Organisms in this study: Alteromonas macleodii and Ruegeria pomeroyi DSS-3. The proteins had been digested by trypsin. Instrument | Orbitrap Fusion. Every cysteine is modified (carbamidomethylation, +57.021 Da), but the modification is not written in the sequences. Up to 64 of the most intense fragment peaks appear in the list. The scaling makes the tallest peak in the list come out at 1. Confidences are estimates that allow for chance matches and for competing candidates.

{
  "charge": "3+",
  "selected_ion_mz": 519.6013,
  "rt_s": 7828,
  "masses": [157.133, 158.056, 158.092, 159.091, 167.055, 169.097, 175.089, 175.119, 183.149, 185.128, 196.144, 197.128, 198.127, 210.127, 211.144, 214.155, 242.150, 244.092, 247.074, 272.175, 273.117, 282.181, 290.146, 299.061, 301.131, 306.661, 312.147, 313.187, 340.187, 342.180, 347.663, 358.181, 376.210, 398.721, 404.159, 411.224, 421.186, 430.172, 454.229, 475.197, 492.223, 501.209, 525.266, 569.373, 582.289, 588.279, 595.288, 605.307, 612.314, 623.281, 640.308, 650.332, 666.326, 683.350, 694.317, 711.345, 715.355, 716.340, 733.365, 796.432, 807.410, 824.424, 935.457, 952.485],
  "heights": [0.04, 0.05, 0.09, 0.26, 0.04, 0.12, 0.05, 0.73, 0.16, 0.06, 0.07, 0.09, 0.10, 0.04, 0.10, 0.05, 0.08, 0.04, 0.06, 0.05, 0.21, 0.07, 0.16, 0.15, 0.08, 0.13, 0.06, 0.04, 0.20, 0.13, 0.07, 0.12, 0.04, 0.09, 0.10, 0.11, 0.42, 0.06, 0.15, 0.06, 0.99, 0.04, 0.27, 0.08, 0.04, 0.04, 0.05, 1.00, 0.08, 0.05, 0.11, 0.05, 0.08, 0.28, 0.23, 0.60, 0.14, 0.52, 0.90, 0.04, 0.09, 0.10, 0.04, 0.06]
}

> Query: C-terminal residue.
Arginine (R)

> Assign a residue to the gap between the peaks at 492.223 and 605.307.
It works out to 113.084, which fits leucine or isoleucine (L/I) (residue mass 113.084).

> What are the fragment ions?
| m/z | ion |
|---|---|
| 157.133 | internal-LA-CO |
| 158.092 | y(1)-NH3 |
| 159.091 | immonium W |
| 169.097 | b(2) |
| 175.119 | y(1) |
| 183.149 | internal-PI-CO |
| 185.128 | internal-LA |
| 211.144 | internal-PI |
| 214.155 | internal-IQ-CO |
| 242.150 | internal-IQ |
| 244.092 | internal-EN |
| 247.074 | internal-MD |
| 273.117 | y(2)-NH3 |
| 282.181 | b(3) |
| 290.146 | y(2) |
| 301.131 | internal-NW |
| 313.187 | internal-QLA |
| 340.187 | internal-PIE |
| 358.181 | y(6)-H2O^2 |
| 404.159 | y(3)-NH3 |
| 411.224 | b(4) |
| 421.186 | y(3) |
| 430.172 | internal-ENW |
| 454.229 | internal-PIEN |
| 475.197 | y(4)-NH3 |
| 492.223 | y(4) |
| 525.266 | b(5) |
| 588.279 | y(5)-NH3 |
| 605.307 | y(5) |
| 640.308 | internal-PIENW |
| 683.350 | a(6) |
| 694.317 | b(6)-NH3 |
| 711.345 | b(6) |
| 715.355 | y(6)-H2O |
| 716.340 | y(6)-NH3 |
| 733.365 | y(6) |
| 796.432 | a(7) |
| 807.410 | b(7)-NH3 |
| 824.424 | b(7) |
| 935.457 | b(8)-NH3 |
| 952.485 | b(8) |

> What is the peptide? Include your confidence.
{"APIENWIQLAMDR": "high, 99%"}

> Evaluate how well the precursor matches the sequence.
By calculation the m/z is 519.6012, which means an error of +0.2 ppm.

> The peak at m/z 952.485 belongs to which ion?
For m/z 952.485, the assignment is b(8): the first 8 residues (APIENWIQ), charge 1+.